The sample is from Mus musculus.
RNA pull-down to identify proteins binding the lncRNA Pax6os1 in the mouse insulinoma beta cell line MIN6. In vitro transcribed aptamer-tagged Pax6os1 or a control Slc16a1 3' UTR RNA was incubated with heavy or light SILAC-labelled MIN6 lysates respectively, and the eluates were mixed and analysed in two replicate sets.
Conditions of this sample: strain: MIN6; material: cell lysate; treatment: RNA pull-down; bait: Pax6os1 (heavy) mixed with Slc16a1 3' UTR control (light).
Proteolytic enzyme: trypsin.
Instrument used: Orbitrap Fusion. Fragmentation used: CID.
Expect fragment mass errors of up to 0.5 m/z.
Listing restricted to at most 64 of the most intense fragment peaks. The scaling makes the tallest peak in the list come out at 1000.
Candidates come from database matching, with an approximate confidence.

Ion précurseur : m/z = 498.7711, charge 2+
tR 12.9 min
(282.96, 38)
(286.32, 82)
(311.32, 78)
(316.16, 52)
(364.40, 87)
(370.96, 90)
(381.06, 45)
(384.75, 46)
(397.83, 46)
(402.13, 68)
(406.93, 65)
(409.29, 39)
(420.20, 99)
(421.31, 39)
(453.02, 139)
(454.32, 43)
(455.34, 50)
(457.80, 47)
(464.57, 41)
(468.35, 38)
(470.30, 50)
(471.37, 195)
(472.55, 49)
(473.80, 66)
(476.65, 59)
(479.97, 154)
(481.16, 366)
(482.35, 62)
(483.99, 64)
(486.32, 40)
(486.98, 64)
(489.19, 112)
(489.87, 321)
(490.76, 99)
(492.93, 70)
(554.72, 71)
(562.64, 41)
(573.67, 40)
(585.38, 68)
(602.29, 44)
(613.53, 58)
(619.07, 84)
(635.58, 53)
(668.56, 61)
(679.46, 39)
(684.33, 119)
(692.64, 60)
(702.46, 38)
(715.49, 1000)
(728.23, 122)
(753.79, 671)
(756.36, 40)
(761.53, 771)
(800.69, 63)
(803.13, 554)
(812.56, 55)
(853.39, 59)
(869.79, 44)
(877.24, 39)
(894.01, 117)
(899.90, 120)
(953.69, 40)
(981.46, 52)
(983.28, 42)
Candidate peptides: {"ALTNSDLPR[Label:13C(6)15N(4)]": "95%"}
PTMs: a heavy SILAC label on R9; Formula: C35[13C]6H71N9[15N]4O15; Monoisotopic mass: 995.5275 Da; Precursor mass error: +0.1 ppm; Matched intensity: 20%; Bond coverage: 3 of 8; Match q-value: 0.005; Protein: Unconventional myosin-XVI (Myo16, Q5DU14); Protein positions: 1668-1676; Observed mass: 995.528 Da
Identified fragments: [(286.32, "b(3)"), (470.30, "b(5)-NH3"), (489.87, "p-H2O²⁺"), (602.29, "b(6)"), (715.49, "b(7)")]